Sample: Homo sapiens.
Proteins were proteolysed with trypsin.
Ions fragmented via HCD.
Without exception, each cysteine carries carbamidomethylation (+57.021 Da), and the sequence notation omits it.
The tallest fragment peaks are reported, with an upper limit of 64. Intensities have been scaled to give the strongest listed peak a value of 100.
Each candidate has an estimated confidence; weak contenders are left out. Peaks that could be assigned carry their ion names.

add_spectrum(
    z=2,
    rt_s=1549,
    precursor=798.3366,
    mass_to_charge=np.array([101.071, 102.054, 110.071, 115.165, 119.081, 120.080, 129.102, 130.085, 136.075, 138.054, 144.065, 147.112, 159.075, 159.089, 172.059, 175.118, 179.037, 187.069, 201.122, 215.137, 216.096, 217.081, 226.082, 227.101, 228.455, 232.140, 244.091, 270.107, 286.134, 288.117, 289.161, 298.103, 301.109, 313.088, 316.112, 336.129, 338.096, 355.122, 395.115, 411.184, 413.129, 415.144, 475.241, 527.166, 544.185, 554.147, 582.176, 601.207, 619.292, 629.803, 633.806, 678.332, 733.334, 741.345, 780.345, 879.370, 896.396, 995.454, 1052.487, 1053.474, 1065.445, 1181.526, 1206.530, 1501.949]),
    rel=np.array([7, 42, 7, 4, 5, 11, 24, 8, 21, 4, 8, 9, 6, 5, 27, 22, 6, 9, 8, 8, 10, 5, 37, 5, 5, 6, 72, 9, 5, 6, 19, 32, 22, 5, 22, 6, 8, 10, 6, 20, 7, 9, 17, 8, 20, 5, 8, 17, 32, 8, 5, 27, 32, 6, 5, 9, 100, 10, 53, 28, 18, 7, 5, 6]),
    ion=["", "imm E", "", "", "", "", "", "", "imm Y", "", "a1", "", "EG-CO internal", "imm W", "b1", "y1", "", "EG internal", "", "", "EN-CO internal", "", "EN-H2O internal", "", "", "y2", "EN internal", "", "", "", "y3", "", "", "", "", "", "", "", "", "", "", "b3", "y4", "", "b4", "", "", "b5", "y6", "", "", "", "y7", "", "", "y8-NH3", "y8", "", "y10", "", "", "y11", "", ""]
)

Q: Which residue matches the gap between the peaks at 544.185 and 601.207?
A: The observed gap, 57.022, agrees with the residue mass of glycine (G), 57.021.

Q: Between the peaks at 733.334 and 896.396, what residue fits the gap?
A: That is a gap of 163.062, so it matches tyrosine (Y) (residue mass 163.063).

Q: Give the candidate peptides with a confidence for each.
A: (ac)-EENEGVYNGSWGGR
Assignment confidence: 99%

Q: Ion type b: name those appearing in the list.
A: b1, b3, b4 and b5.

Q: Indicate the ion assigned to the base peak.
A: What appears at m/z 896.396 is y8, namely the last 8 residues (YNGSWGGR), charge 1+.